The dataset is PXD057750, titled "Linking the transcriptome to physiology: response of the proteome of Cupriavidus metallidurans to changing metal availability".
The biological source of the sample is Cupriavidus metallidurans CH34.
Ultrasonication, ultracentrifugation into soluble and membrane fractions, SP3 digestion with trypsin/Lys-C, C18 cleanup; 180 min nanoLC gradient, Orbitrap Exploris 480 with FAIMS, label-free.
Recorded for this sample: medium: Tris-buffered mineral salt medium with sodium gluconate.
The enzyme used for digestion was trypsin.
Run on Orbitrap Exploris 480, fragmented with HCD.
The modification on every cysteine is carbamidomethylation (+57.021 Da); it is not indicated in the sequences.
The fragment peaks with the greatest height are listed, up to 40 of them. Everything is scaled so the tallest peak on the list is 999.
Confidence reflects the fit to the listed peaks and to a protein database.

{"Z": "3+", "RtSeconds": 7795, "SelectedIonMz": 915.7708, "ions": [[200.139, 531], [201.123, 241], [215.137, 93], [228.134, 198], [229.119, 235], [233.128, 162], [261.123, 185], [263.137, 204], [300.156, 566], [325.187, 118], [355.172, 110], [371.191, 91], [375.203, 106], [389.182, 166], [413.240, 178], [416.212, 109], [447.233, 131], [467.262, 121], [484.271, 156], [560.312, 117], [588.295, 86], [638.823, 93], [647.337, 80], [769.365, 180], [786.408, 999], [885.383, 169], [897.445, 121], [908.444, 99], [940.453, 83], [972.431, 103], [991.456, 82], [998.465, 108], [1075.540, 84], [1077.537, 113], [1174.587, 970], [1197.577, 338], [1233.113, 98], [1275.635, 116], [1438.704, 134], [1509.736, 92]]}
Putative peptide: NIFENPAWYTAYTPYQPEISQGR
Confidence in the match: strong, 90%
Modified residues: none
Chemical formula: C127H177N31O38
Calculated mass: 2744.2871 Da
Precursor error: +1.3 ppm
Intensity explained: 57%
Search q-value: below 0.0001
From protein: Glycine dehydrogenase (decarboxylating) (gcvP, Q1LHM2)
Location: 117-139
Taxon: Cupriavidus metallidurans
Neutral mass: 2744.291 Da
Fragment annotation: [(200.139, "a2"), (201.123, "internal-IS"), (228.134, "b2"), (233.128, "internal-PY-28"), (261.123, "internal-PY"), (375.203, "b3"), (389.182, "internal-PYQ"), (447.233, "y4"), (560.312, "y5"), (769.365, "b7-17"), (786.408, "y7"), (897.445, "y8-17"), (1077.537, "y9"), (1174.587, "y10"), (1275.635, "y11"), (1438.704, "y12"), (1509.736, "y13")]